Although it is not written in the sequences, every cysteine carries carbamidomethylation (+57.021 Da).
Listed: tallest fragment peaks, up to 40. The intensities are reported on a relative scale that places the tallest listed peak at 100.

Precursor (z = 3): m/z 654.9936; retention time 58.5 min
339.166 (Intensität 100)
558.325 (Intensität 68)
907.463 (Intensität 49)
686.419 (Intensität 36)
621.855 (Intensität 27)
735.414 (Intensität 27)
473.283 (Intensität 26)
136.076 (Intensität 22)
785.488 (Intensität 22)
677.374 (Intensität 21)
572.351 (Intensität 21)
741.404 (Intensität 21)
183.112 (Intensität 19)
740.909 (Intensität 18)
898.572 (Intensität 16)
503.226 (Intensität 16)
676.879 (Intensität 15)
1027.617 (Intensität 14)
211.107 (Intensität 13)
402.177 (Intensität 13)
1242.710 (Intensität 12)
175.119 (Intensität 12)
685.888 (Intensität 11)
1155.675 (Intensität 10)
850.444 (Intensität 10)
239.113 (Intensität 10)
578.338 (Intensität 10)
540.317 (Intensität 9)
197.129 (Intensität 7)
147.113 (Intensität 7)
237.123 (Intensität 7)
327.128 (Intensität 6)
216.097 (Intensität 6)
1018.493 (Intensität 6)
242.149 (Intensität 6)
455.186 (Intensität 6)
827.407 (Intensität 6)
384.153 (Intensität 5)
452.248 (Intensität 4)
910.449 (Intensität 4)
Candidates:
1. TYHTPLNTQGDYVNALR [very high, 99%]
Formula: C86H131N25O28 | Calculated mass: 1961.9595 Da | Error: -0.3 ppm | Backbone bonds with an ion: 9 of 16 | Neutral mass: 1961.959 Da | Stretches of unproven order: T1-H3, P5-N7, T8-Q9, N14-L16
Peak identities:
907.463,y8+
735.414,y6+
473.283,y4+
136.076,Y immonium
572.351,y5+
503.226,b4+
402.177,b3+
175.119,y1+
850.444,y7+
237.123,a2+
1018.493,y9-NH3+
827.407,b7+
910.449,b8-H2O+

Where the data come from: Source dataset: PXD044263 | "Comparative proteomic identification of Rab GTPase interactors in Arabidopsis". The sample analysed here came from Arabidopsis thaliana. Conditions of this sample: strain: Col-0; material: roots; treatment: naphthyl acetic acid; dose: 5 µM; time: 3 days after treatment (17 days growth); medium: 0.3x Murashige and Skoog, 1% sucrose, liquid; extract: anti-GFP co-immunoprecipitation of crosslinked microsomes. Digest: trypsin. Acquired on Q Exactive.